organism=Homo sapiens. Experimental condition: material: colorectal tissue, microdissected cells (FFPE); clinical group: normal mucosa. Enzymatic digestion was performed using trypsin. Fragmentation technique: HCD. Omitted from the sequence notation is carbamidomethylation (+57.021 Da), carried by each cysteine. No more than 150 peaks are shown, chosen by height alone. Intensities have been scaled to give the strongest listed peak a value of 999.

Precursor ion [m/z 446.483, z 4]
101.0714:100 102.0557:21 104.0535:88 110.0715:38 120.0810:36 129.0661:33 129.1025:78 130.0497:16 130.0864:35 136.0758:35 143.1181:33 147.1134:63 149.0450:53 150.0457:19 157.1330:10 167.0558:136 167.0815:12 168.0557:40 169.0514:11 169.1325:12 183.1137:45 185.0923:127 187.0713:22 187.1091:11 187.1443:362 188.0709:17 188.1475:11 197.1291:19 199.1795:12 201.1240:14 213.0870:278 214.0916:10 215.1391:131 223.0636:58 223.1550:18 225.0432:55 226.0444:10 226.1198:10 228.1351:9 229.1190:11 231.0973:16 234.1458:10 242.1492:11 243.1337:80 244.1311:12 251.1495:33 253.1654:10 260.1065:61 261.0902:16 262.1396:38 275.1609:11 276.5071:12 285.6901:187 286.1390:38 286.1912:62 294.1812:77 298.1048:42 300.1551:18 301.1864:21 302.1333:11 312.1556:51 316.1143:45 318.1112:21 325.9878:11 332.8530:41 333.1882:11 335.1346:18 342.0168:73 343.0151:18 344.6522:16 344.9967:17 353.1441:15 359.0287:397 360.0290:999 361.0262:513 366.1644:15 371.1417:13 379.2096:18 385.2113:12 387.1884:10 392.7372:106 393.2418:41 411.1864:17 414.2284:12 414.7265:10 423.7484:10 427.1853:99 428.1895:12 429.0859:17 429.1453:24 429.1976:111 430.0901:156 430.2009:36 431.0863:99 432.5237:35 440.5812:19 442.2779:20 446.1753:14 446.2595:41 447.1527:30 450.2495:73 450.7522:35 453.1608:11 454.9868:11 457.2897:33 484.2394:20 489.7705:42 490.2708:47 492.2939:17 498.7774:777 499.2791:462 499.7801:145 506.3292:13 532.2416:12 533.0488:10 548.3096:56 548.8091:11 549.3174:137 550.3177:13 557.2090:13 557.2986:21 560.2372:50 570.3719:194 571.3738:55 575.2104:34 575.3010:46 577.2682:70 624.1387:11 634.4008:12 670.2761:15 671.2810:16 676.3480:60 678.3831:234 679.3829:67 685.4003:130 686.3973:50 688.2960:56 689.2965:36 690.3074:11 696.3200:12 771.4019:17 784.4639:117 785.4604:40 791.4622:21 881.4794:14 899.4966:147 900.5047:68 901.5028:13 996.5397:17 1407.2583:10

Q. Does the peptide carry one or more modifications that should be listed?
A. Nope.

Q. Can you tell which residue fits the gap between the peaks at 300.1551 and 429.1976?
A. Observed 129.0425, residue mass 129.0426, matched to glutamate (E).

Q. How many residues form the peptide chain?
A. It has 16 residues.

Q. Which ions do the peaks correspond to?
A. 147.11 (y1); 301.19 (y3); 457.29 (y4); 570.37 (y5); 285.69 (y5^2+); 685.40 (y6); 784.46 (y7); 392.74 (y7^2+); 899.50 (y8); 450.25 (y8^2+); 996.54 (y9); 498.78 (y9^2+); 332.85 (y9^3+); 548.31 (y10^2+); 243.13 (b2); 300.16 (b3); 429.20 (b4); 560.24 (b5); 688.30 (b6); 129.10 (y1-H2O); 130.09 (y1-NH3); 881.48 (y8-H2O); 489.77 (y9-H2O^2+); 411.19 (b4-H2O); 215.14 (a2); 532.24 (a5); 298.10 (EGE-H2O internal); 312.16 (VPD internal); 316.11 (EGE internal); 318.11 (GEM internal); 427.19 (PDVD internal); 447.15 (EGEM internal); 101.07 (immonium Q); 102.06 (immonium E); 104.05 (immonium M); 286.19 (y5^2+ isotope); 333.19 (y9^3+ isotope); 393.24 (y7^2+ isotope); 428.19 (PDVD internal isotope); 430.20 (b4 isotope); 450.75 (y8^2+ isotope); 490.27 (y9-H2O^2+ isotope); 499.28 (y9^2+ isotope); 499.78 (y9^2+ 2nd isotope); 548.81 (y10^2+ isotope); 571.37 (y5 isotope); 686.40 (y6 isotope); 689.30 (b6 isotope); 785.46 (y7 isotope); 900.50 (y8 isotope); 901.50 (y8 2nd isotope)

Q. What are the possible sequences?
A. IEGEMQVPDVDIRGPK
Confidence in the match: firm
Other possibilities: none